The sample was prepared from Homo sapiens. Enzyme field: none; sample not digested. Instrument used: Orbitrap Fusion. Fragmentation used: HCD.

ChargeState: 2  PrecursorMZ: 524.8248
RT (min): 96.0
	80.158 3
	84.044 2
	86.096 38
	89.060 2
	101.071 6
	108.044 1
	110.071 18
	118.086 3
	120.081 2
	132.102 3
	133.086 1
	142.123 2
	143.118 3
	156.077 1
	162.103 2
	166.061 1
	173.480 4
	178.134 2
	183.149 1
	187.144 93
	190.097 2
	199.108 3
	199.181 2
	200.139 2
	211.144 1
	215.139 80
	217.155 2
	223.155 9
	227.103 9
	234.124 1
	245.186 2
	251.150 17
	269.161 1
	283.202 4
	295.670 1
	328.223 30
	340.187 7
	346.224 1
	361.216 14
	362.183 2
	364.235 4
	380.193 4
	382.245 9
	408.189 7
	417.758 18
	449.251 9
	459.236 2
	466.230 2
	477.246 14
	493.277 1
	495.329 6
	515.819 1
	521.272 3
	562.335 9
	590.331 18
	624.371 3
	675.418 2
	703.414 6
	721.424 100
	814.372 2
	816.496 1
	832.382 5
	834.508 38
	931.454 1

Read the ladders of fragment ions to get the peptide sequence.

Precursor: m/z 524.8248; charge: 2+; neutral mass: 1047.635 Da.

Here is the y series, read from the C-terminus and starting from water plus a proton (19.018):
y1 132.102: +113.084 = L/I
y2 245.186: +113.084 = L/I
y3 382.245: +137.059 = H
y4 495.329: +113.084 = L/I
y5 624.371: +129.042 = E
y6 721.424: +97.053 = P
y7 834.508: +113.084 = L/I
Step from the final y ion to the whole peptide (MH+): 214.13 = perhaps L/I + T (order unknown)

Series: b; read from: N-terminus; start: a proton (1.007):
b2 215.139: +214.132 = perhaps L/I + T (order unknown)
b3 328.223: +113.084 = L/I

Putting the steps together: (214.132 Da)LPELHLL. This is not a full sequence. Leu and Ile weigh the same, so both are written L.

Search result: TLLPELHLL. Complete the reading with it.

214.132 = TL (calculated 214.132)
Calculated mass 1047.633 Da; observed 1047.635 Da.

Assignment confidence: 99%
Marked peaks:
y(1) +L: 132.102
y(2) +L: 245.186
y(3) +H: 382.245
y(4) +L: 495.329
y(5) +E: 624.371
y(6) +P: 721.424
y(6)^2+: 361.216
y(7) +L: 834.508
y(7)^2+: 417.758
b(2) +TL: 215.139
b(3) +L: 328.223
y(3)-18: 364.235
y(6)-18: 703.414
y(7)-18: 816.496
a(2): 187.144
precursor-18^2+: 515.819
int(LP-28): 183.149
int(PE-28): 199.108
int(LP): 211.144
int(LH-28): 223.155
int(PE): 227.103
int(LH): 251.150
int(LPE): 340.187
int(ELH-18): 362.183
int(ELH): 380.193
int(PELH): 477.246
int(ELHL): 493.277
int(PELHL): 590.331
immonium E-18: 84.044
immonium L/I: 86.096
immonium H: 110.071